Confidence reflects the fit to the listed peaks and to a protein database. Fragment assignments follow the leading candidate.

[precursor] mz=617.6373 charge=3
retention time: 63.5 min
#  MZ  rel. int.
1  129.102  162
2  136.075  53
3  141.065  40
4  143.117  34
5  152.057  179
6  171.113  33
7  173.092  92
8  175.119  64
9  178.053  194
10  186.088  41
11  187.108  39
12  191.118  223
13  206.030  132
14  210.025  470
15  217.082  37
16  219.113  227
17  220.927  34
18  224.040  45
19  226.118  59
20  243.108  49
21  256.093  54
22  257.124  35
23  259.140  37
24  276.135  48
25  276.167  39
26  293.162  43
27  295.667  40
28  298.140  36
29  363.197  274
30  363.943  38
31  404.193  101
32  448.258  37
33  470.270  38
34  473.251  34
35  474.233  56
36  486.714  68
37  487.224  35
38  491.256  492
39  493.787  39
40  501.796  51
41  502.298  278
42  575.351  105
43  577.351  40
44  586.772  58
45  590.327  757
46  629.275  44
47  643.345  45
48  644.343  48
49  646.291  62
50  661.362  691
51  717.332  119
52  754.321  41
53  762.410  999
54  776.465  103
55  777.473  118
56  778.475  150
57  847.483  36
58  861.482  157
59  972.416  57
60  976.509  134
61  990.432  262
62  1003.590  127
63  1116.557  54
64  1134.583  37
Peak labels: 762.41: y7; 590.33: y5; 661.36: y6; 491.26: y4; 363.20: y3; 990.43: b11; 219.11: b2; 191.12: a2; 861.48: y8; 976.51: y9; 717.33: b8; 404.19: b4; 173.09: internal-TA; 175.12: y1; 646.29: b7; 972.42: b11-H2O; 474.23: y4-NH3; 1116.56: y11-H2O; 243.11: internal-GQG; 644.34: y6-NH3; 276.14: b3; 643.35: y6-H2O; 629.28: b7-NH3; 186.09: internal-GQ; 295.67: y5++; 276.17: y2; 217.08: internal-TD; 259.14: y2-NH3; 1134.58: y11; 257.12: internal-AGQ; 473.25: y4-H2O; 143.12: internal-AV-CO; 171.11: internal-AV
Rank 1: FAGQGGQAGTDVTAVQSTR, confident
Modified residues: none; Monoisotopic mass: 1849.8919 Da; Share of listed intensity explained: 65%; Bond coverage: 14 of 18; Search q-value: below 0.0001; Source protein: Probable transporter (PA4218, Q9HWG8); Protein positions: 339-357; Protein's organism: Pseudomonas aeruginosa; Stretches of unproven order: F1-A2, G5-Q7, G9-T10

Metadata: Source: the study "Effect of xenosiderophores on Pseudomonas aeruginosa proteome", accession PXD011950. Sample: Pseudomonas aeruginosa PAO1. Recorded for this sample: strain: PAO1; material: cell lysate; medium: iron-starvation medium. The peptides come from proteins digested with trypsin. The mass spectrometer used for acquisition was Q Exactive.